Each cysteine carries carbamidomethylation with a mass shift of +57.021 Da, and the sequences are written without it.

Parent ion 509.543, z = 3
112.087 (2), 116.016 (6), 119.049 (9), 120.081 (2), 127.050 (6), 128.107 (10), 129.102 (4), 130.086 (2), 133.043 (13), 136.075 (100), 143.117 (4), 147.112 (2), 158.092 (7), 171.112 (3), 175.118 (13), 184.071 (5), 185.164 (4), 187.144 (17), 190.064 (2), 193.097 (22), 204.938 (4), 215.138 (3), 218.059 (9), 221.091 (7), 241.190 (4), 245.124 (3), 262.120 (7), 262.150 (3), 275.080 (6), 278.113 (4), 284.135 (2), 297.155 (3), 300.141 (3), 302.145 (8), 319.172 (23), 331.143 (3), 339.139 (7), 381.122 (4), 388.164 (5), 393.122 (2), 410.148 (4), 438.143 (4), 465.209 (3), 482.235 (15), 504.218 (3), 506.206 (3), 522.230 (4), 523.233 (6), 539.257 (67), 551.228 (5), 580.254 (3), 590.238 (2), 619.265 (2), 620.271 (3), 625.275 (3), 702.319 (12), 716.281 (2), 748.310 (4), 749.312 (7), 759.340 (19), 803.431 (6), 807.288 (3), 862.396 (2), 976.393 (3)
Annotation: {"y1 +R": 175.12, "y2 +S": 262.15, "y3 +G": 319.17, "y4 +Y": 482.24, "y5 +G": 539.26, "y9": 976.39, "b2 +LG": 171.11, "b3 +C": 331.14, "b4 +G": 388.16, "b5 +Y": 551.23, "y1-17": 158.09, "y2-17": 245.12, "y3-17": 302.15, "y4-17": 465.21, "y5-17": 522.23, "b6-18": 590.24, "a2": 143.12, "a5": 523.23, "GC-28 internal": 190.06, "GY-28 internal": 193.10, "GC internal": 218.06, "GY internal": 221.09, "GCG internal": 275.08, "GYG internal": 278.11, "CGY internal": 381.12, "GCGY internal": 438.14, "Imm-R-17": 112.09, "Imm-C(cam)": 133.04, "Imm-Y": 136.08}
Rank 1: LGCGYGYGCGYGSR (very strong, 99%)
Modified residues: only the fixed ones | Chemical formula: C64H91N19O21S2 | Intensity explained: 66% | Backbone bonds with an ion: 9 of 13 | Precursor neutral mass: 1525.607 Da

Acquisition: The sample derives from Mus musculus. Sample conditions: treatment: anti-MCCA antibody pull-down. The proteins had been digested by trypsin. Note that the data were acquired on Q Exactive with HCD fragmentation.